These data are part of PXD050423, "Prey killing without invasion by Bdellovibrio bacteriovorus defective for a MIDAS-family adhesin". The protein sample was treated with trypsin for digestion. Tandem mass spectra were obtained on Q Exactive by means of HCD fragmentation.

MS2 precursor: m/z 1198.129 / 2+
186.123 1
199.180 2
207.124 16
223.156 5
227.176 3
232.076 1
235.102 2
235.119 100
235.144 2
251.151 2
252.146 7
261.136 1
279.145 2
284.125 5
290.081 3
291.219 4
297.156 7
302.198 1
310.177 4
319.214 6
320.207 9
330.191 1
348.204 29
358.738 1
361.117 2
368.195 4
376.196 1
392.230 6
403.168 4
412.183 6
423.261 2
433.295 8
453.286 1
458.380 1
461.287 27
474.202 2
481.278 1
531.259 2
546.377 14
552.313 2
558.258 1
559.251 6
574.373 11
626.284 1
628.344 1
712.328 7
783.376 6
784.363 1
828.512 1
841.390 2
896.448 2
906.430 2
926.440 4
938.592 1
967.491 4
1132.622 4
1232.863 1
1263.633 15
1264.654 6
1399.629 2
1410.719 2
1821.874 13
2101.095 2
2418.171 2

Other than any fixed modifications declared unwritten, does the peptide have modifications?
Yep: carbamidomethylation on C17.

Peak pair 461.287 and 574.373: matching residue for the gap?
The separation is 113.086, consistent with leucine or isoleucine (L/I) at residue mass 113.084.

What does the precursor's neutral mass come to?
The calculation (m/z − 1.00728) × 2 returns 2394.243 Da.

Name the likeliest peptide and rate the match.
LLPHIPADQFPAQALAC[+57.0215]ELYK [0.99]

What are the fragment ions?
199.180 (a2); 227.176 (b2); 284.125 (PAD internal); 297.156 (PAQ internal); 310.177 (y2); 348.204 (LPH internal); 361.117 (AC[+57.0215]E internal); 368.195 (PAQA internal); 403.168 (C[+57.0215]EL internal); 412.183 (PADQ internal); 423.261 (y3); 433.295 (a4); 461.287 (b4); 474.202 (LAC[+57.0215]E internal); 481.278 (PAQAL internal); 546.377 (a5); 552.313 (y4); 559.251 (PADQF internal); 574.373 (b5); 712.328 (y5); 783.376 (y6); 896.448 (y7); 967.491 (y8); 1132.622 (b10); 1263.633 (y11); 1410.719 (y12); 1821.874 (y16)